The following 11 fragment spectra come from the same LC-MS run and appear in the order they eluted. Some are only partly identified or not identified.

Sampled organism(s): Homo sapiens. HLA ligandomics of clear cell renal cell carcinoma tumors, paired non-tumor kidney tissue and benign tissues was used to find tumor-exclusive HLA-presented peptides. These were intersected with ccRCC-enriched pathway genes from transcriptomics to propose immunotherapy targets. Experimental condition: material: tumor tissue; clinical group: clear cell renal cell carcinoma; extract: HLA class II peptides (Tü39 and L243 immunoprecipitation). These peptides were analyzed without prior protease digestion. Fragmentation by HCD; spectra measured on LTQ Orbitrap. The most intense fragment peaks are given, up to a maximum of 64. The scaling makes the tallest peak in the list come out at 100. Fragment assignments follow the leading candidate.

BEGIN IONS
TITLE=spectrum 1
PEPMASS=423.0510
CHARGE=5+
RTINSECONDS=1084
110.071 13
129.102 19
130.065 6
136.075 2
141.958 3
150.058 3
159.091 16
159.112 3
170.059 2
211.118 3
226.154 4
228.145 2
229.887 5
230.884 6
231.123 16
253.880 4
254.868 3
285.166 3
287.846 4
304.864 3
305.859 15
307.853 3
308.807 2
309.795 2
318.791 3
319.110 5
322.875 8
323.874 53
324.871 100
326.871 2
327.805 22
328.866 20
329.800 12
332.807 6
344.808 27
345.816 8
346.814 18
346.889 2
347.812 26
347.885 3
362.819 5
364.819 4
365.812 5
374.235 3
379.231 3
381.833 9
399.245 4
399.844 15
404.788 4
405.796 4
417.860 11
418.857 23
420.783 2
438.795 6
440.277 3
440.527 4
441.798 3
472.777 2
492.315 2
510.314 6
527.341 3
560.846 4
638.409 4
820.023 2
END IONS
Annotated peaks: 150.058 [y1 +M]; 228.145 [b2 +AR]; 285.166 [b3 +G]; 510.314 [b5 +PK]; 638.409 [b6 +K]; 820.023 [b15++]; 211.118 [b2-NH3]; 379.231 [b7-H2O++]; 110.071 [imm. H]; 159.091 [imm. W]
Leading candidate: ARGPKKHLKRVAAPKHWM, 0.90
Error: -1.2 ppm
Matched intensity: 9%
Bonds covered: 6 of 17

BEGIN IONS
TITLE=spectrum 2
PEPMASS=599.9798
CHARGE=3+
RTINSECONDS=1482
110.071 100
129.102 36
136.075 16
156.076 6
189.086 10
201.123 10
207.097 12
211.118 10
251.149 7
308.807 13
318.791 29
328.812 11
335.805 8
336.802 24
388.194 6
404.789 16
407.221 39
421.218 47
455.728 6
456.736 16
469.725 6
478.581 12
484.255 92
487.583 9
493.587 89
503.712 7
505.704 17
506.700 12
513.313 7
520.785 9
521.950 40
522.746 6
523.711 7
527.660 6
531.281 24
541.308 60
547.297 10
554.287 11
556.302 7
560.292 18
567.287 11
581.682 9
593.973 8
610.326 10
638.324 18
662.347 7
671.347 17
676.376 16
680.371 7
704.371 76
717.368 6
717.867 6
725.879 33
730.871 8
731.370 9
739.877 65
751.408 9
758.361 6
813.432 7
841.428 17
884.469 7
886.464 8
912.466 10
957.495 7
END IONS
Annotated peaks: 207.097 [y2 +ST]; 758.361 [y7]; 886.464 [y8 +K]; 957.495 [y9 +A]; 541.308 [b5]; 704.371 [b6 +Y]; 841.428 [b7 +H]; 421.218 [b7++]; 912.466 [b8 +A]; 456.736 [b8++]; 520.785 [b9++ +K]; 556.302 [b10++ +A]; 671.347 [b12++ +TE]; 739.877 [b13++ +H]; 189.086 [y2-H2O]; 211.118 [b2-NH3]; 547.297 [b10-H2O++]; 662.347 [b12-H2O++]; 730.871 [b13-H2O++]; 731.370 [b13-NH3++]; 513.313 [a5]; 676.376 [a6]; 813.432 [a7]; 884.469 [a8]; 593.973 [p-H2O+++]; 201.123 [internal-LS]; 251.149 [internal-HL]; 110.071 [imm. H]; 136.075 [imm. Y]
Leading candidate: ARLAEYHAKATEHLST, 0.99
Error: +0.3 ppm
Matched intensity: 47%
Bonds covered: 9 of 15

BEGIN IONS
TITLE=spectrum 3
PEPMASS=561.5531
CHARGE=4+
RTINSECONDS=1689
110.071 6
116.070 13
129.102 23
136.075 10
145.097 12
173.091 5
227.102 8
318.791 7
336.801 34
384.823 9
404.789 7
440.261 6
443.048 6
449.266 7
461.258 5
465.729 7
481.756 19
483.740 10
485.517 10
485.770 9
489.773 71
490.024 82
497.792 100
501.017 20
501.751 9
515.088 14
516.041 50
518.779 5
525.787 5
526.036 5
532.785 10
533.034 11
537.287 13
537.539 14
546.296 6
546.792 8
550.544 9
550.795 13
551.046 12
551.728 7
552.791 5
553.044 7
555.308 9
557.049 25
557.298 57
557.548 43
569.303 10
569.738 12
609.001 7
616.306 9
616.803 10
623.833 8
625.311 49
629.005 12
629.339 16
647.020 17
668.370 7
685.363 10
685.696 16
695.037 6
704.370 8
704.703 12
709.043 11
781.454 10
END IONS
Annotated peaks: 116.070 [y1 +P]; 569.303 [y5]; 668.370 [y6 +V]; 781.454 [y7 +L]; 497.792 [y9++ +GR]; 555.308 [y10++ +D]; 623.833 [y11++ +H]; 489.773 [y16++++]; 173.091 [b2 +TA]; 625.311 [b10++]; 227.102 [y2-H2O]; 546.296 [y10-H2O++]; 546.792 [y10-NH3++]; 616.306 [b10-H2O++]; 616.803 [b10-NH3++]; 145.097 [a2]; 557.049 [p-H2O++++]; 557.298 [p-NH3++++]; 110.071 [imm. H]; 490.024 [y16++++ iso1]; 557.548 [p-NH3++++ iso1]
Leading candidate: TADHRFLRHDGRLVARPEP, 0.90
Error: +0.1 ppm
Matched intensity: 52%
Bonds covered: 9 of 18

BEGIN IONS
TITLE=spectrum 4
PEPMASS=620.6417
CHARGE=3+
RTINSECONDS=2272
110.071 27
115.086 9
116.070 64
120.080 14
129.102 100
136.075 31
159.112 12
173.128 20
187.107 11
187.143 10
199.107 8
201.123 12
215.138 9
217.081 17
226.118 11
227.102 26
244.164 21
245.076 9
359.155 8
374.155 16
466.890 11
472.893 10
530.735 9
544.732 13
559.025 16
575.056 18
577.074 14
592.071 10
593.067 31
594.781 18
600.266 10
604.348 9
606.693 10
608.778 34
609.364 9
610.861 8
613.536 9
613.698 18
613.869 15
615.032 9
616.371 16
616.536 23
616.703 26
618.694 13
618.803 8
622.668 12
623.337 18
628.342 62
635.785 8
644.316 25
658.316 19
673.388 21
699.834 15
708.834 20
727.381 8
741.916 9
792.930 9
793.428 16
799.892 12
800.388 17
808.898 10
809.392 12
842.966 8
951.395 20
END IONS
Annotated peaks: 116.070 [y1 +P]; 608.778 [b10++]; 658.316 [b11++ +V]; 708.834 [b12++ +T]; 808.898 [b14++ +LS]; 618.803 [y11-NH3++]; 226.118 [b2-H2O]; 227.102 [b2-NH3]; 600.266 [b10-NH3++]; 699.834 [b12-H2O++]; 799.892 [b14-H2O++]; 800.388 [b14-NH3++]; 110.071 [imm. H]; 136.075 [imm. Y]
Leading candidate: KDEYACRVNHVTLSQP, 0.90
Error: +2.0 ppm
Matched intensity: 27%
Bonds covered: 5 of 15

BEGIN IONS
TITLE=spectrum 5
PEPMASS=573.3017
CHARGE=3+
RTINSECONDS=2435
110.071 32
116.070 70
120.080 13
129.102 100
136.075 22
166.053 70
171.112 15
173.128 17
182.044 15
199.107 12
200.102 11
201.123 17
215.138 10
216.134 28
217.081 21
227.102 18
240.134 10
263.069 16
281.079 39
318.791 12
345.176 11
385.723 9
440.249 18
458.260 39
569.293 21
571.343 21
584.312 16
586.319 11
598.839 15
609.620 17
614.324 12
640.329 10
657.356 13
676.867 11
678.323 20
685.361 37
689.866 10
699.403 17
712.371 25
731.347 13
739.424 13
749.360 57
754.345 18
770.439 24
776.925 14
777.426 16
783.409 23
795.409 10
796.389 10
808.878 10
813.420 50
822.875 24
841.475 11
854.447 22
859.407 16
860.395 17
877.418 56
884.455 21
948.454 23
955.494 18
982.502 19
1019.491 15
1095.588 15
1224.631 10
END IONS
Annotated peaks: 166.053 [y1 +M(ox)]; 281.079 [y2 +D]; 678.323 [y6]; 749.360 [y7 +A]; 877.418 [y8 +Q]; 948.454 [y9 +A]; 1019.491 [y10 +A]; 201.123 [b2 +LS]; 458.260 [b4 +KE]; 571.343 [b5 +L]; 699.403 [b6 +Q]; 770.439 [b7 +A]; 385.723 [b7++]; 841.475 [b8 +A]; 598.839 [b11++ +QAR]; 776.925 [b15++]; 217.081 [y2-CH4SO]; 263.069 [y2-H2O]; 614.324 [y6-CH4SO]; 685.361 [y7-CH4SO]; 731.347 [y7-H2O]; 813.420 [y8-CH4SO]; 859.407 [y8-H2O]; 860.395 [y8-NH3]; 884.455 [y9-CH4SO]; 955.494 [y10-CH4SO]; 440.249 [b4-H2O]; 173.128 [a2]; 345.176 [internal-SKE]; 777.426 [b15++ iso1]
Leading candidate: LSKELQAAQARLGADM(ox), 0.99
Error: +0.2 ppm
Matched intensity: 52%
Bonds covered: 11 of 15

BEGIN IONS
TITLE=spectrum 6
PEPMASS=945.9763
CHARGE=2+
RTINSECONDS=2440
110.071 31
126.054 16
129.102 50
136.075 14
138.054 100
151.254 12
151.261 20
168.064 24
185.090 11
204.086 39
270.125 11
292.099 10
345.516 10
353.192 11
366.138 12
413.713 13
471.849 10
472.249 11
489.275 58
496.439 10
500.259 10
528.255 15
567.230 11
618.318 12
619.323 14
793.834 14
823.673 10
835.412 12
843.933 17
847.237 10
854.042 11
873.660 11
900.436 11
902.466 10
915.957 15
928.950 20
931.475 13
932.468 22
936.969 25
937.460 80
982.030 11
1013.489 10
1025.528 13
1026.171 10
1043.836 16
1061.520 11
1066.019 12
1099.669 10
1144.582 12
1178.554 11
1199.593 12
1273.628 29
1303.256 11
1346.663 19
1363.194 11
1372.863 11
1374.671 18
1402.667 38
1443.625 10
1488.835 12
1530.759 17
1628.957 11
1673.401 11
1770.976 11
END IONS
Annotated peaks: 489.275 [y4]; 618.318 [y5 +E]; 931.475 [y8 +LAE]; 528.255 [b5]; 1144.582 [b10]; 1273.628 [b11 +E]; 1402.667 [b12 +E]; 1530.759 [b13 +K]; 843.933 [b14++ +R]; 472.249 [y4-NH3]; 1199.593 [y10-NH3]; 1346.663 [y11-NH3]; 835.412 [b14-NH3++]; 129.102 [a2]; 500.259 [a5]; 1374.671 [a12]; 936.969 [p-H2O++]; 937.460 [p-NH3++]; 110.071 [imm. H]
Leading candidate: GVSHFFRELAEEKREG, 0.90
Error: -0.2 ppm
Matched intensity: 42%
Bonds covered: 7 of 15

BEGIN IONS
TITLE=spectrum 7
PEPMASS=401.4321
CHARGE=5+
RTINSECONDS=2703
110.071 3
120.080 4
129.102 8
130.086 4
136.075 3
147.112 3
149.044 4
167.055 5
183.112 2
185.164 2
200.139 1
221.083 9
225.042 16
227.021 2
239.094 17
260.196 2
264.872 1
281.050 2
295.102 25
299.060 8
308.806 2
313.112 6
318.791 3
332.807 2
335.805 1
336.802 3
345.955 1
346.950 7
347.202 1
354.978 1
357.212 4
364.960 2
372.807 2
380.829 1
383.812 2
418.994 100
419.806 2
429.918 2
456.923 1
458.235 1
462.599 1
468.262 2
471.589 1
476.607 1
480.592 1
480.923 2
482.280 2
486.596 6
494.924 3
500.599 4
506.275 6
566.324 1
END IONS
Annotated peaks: nothing assigned
Leading candidate: no reliable match

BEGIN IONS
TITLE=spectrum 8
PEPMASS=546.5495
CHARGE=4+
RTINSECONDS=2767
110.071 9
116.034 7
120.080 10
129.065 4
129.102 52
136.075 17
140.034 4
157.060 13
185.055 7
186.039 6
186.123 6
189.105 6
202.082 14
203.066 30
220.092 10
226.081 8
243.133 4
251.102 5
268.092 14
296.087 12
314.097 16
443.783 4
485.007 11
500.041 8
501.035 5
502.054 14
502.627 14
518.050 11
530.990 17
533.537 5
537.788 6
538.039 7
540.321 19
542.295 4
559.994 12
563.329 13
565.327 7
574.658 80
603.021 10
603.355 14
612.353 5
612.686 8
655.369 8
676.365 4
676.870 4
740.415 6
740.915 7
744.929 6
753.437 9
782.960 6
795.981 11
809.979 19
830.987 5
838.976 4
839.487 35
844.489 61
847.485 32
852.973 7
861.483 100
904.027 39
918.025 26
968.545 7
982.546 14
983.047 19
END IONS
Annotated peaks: 220.092 [y2 +NS]; 186.123 [b4++]; 443.783 [b8++]; 753.437 [b13++]; 502.627 [b13+++]; 809.979 [b14++ +L]; 540.321 [b14+++]; 861.483 [b15++ +C]; 574.658 [b15+++]; 918.025 [b16++ +I]; 612.353 [b16+++]; 982.546 [b17++ +E]; 655.369 [b17+++]; 202.082 [y2-H2O]; 203.066 [y2-NH3]; 744.929 [b13-NH3++]; 852.973 [b15-NH3++]; 542.295 [p-NH3++++]; 243.133 [internal-IE]; 120.080 [imm. F]; 136.075 [imm. Y]; 612.686 [b16+++ iso1]; 983.047 [b17++ iso1]
Leading candidate: GGKKLRVFVYRNSLCIENS, 0.90
Error: +0.4 ppm
Matched intensity: 45%
Bonds covered: 7 of 18

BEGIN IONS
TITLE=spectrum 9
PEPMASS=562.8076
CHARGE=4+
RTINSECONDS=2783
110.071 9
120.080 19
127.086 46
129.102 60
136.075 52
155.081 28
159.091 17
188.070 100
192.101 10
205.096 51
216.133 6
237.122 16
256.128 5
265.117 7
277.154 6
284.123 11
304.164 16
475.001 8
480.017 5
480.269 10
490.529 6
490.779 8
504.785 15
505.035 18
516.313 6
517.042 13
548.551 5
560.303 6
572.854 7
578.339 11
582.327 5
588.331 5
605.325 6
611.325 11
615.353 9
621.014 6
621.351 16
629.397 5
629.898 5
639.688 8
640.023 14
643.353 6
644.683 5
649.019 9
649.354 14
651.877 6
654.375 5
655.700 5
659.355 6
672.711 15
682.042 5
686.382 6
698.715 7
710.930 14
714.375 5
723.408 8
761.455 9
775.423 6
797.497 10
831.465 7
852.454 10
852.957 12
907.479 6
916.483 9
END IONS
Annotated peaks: 205.096 [y1 +W]; 304.164 [y2 +V]; 686.382 [y12++]; 655.700 [y17+++]; 698.715 [y18+++ +E]; 548.551 [y19++++ +P]; 155.081 [b2 +GP]; 284.123 [b3 +E]; 714.375 [b7]; 852.454 [b16++]; 916.483 [b17++ +Q]; 611.325 [b17+++]; 649.019 [b18+++ +I]; 682.042 [b19+++ +V]; 907.479 [b17-H2O++]; 127.086 [a2]; 256.128 [a3]; 136.075 [imm. Y]; 159.091 [imm. W]; 649.354 [b18+++ iso1]; 852.957 [b16++ iso1]
Leading candidate: GPESSKKYAEAVTRAKQIVW, 0.90
Error: +0.1 ppm
Matched intensity: 39%
Bonds covered: 9 of 19

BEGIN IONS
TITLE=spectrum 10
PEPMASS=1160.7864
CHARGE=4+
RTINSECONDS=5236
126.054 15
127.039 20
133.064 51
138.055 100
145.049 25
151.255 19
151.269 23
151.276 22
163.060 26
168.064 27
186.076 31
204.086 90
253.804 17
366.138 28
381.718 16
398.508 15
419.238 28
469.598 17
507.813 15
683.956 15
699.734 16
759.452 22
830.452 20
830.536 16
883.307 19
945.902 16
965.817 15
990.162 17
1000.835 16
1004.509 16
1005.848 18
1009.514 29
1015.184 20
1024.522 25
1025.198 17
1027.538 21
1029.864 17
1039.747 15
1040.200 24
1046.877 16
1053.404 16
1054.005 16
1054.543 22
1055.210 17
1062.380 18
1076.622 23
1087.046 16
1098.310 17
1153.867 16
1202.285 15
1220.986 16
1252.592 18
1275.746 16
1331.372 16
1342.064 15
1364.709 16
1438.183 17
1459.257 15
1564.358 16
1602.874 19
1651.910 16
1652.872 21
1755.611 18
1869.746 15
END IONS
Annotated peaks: nothing assigned
Leading candidate: not identified

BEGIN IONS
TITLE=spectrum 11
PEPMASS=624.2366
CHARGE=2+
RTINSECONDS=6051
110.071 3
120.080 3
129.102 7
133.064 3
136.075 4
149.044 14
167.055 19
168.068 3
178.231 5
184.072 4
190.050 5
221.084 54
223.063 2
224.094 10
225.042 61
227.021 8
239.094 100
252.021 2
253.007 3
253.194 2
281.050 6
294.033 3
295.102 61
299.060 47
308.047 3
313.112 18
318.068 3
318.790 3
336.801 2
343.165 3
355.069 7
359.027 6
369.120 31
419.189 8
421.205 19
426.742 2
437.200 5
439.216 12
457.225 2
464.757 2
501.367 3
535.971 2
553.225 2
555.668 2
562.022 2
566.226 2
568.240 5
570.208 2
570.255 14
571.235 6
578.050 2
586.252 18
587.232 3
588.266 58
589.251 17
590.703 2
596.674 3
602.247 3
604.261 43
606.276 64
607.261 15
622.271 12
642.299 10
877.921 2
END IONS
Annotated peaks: nothing assigned
Leading candidate: no peptide assigned